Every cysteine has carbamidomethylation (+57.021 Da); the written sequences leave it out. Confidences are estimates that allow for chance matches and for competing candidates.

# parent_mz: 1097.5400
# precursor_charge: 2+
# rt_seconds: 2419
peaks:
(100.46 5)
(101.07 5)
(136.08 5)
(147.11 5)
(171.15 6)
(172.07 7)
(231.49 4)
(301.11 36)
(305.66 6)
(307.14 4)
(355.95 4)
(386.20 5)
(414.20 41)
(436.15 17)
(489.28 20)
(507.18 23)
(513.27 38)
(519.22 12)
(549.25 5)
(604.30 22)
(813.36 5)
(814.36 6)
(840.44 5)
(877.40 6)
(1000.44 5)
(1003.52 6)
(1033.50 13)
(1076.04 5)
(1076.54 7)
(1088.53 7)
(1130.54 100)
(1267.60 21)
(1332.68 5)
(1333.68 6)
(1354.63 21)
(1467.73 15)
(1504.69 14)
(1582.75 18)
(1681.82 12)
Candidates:
#1 [+43.0058]-EQIVVDLSHPGVSADDQVSR | good
Mods: carbamylation on the N-terminus | Molecular formula: C91H148N28O35 | Mass error: -0.3 ppm | Matched intensity: 70% | Backbone bonds with an ion: 12 of 19 | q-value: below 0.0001 | Measured neutral mass: 2193.065 Da
Interpreted peaks: 101.07 imm(Q), 301.11 b2, 386.20 a3, 414.20 b3, 489.28 y4, 513.27 b4, 604.30 y5, 840.44 b7, 877.40 y8, 1033.50 y10, 1088.53 parent-18^2+, 1130.54 y11, 1267.60 y12, 1354.63 y13, 1467.73 y14, 1582.75 y15, 1681.82 y16

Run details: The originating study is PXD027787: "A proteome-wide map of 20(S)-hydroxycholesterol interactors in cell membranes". Sample: Mus musculus. Experimental condition: strain: NIH3T3; material: cell lysate; extract: biotinylated 20(S)-hydroxycholesterol probe pulldown. The digesting enzyme was trypsin. The spectra were recorded with HCD fragmentation.